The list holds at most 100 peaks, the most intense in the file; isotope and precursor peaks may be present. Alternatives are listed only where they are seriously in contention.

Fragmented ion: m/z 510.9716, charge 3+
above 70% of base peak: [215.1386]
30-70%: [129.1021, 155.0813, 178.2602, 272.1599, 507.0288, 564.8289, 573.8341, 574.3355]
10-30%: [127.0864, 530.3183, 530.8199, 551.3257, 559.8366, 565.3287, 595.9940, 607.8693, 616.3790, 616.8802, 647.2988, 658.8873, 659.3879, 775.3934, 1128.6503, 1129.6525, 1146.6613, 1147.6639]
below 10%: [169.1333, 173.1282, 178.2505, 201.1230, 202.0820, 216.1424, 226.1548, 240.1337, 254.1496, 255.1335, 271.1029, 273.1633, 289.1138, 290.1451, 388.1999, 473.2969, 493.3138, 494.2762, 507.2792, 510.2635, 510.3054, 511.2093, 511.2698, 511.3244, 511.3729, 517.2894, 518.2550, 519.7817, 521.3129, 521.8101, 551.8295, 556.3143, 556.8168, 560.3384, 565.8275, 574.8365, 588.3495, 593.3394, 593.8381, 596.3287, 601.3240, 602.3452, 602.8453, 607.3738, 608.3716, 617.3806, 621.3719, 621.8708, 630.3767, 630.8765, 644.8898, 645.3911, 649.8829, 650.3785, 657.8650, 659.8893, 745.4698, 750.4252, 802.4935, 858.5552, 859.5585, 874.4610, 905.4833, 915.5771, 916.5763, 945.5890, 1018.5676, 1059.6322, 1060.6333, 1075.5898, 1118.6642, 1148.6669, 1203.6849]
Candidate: KILRYALSNSIGPV
Est. probability: 99%
Not ruled out: -
Mods: none; Chemical formula: C70H119N19O19; Monoisotopic mass: 1529.8930 Da; Precursor mass error: +0.0 ppm; Share of listed intensity explained: 57%; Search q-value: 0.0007; From protein: Nidogen-1 (NID1, P14543); Position in protein: 647-660; Taxon: Homo sapiens; Stretches of unproven order: K1-A6, P13-V14
Explained peaks: y2+ 215.1386; y3+ 272.1599; b6+ 745.4698; b7+ 858.5552; b8+ 945.5890; b8++ 473.2969; b9+ 1059.6322; b9++ 530.3183; b10+ 1146.6613; b10++ 573.8341; b11++ 630.3767; b12++ 658.8873; y3-H2O+ 254.1496; b3-H2O++ 169.1333; b9-H2O++ 521.3129; b9-NH3++ 521.8101; b10-H2O+ 1128.6503; b10-H2O++ 564.8289; b11-H2O++ 621.3719; b12-H2O++ 649.8829; b12-NH3++ 650.3785; a10+ 1118.6642; internal-GP-CO 127.0864; internal-GP 155.0813; internal-LS-CO 173.1282; internal-LS 201.1230; internal-SN 202.0820; internal-SNS-H2O 271.1029; internal-SNS 289.1138; y2+ 13C 216.1424; y3+ 13C 273.1633; b9++ 13C 530.8199; b10-H2O++ 13C 565.3287; b10-H2O++ 13C2 565.8275; b10++ 13C 574.3355; b10++ 13C2 574.8365; b11-H2O++ 13C 621.8708; b11++ 13C 630.8765; b12++ 13C 659.3879; b12++ 13C2 659.8893; b7+ 13C 859.5585; b9+ 13C 1060.6333; b10-H2O+ 13C 1129.6525; b10+ 13C 1147.6639; b10+ 13C2 1148.6669
Apparently also in the isolation window: EKGTQGKIVDLVKELDRD (4+), giving y2+ 290.1451; y4+ 518.2550; y5+ 647.2988; y6+ 775.3934; y7+ 874.4610

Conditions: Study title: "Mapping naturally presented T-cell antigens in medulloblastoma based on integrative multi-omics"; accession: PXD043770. The sample analysed here came from Homo sapiens. Conditions of this sample: material: brain tumor tissue; clinical group: medulloblastoma; extract: HLA class II immunoprecipitation (Tü39 and L243). Measurement was carried out with no protease digestion. Instrument: Orbitrap Fusion Lumos (fragmentation by HCD).